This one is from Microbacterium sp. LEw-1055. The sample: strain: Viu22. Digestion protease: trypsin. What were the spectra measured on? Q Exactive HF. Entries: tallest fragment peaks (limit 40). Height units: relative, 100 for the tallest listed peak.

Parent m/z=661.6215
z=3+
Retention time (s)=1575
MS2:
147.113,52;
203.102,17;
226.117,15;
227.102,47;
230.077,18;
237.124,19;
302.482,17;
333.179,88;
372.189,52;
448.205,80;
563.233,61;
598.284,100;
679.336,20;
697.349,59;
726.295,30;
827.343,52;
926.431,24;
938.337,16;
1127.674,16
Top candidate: KGGEPEVNDTETYDN(deam)GEK (prob. 98%)
Elemental formula: C81H123N21O37
Calculated monoisotopic mass: 1981.8389 Da
Explained intensity: 89%
Bond coverage: 10 of 17
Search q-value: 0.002
Order not shown by the fragments: K1-E4, P5-E6, N8-D9, T10-E11, G16-E17
Peak identities: y1 (147.113) | b3-NH3 (226.117) | EP internal (227.102) | ND internal (230.077) | y3 (333.179) | b4 (372.189) | y4 (448.205) | y5 (563.233) | b6 (598.284) | b7-H2O (679.336) | b7 (697.349) | y6 (726.295) | y7 (827.343) | b9 (926.431)